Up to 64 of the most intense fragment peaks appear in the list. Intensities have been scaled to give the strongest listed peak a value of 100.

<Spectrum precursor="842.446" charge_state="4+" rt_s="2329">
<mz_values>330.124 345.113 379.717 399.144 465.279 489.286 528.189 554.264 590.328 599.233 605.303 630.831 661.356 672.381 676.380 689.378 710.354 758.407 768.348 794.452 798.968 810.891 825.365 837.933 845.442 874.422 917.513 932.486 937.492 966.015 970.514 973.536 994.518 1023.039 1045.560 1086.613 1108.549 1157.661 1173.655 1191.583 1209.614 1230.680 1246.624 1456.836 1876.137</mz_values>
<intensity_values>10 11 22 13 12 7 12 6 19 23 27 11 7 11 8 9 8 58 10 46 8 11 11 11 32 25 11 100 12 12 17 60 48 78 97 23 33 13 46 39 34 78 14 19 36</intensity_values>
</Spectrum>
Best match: IITHPNFNGNTLDNDIMLIK[Carbamidomethyl]LSSPATLNSR (medium)
Precursor neutral mass: 3365.755 Da
Peaks accounted for: 379.717 y7++, 465.279 b4+, 489.286 y4+, 590.328 y5+, 605.303 b11++, 661.356 y6+, 672.381 y12++, 676.380 b6+, 710.354 b13-H2O++, 758.407 y7+, 794.452 y14++, 825.365 b15-NH3++, 837.933 parent-H2O++++, 845.442 y8+, 932.486 y9+, 937.492 b8+, 994.518 b9+, 1023.039 y18++, 1045.560 y10+, 1108.549 b10+, 1191.583 b11-H2O+, 1209.614 b11+, 1230.680 y11+, 1456.836 y13+

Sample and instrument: In terms of species, the sample is from Arabidopsis thaliana. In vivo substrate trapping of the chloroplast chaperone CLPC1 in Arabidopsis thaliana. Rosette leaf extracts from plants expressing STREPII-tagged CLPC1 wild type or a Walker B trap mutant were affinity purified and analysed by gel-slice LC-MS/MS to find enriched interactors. The sample: material: rosette leaf, StrepTactin affinity eluate. Peptides were generated by digestion with trypsin. Source instrument: Q Exactive.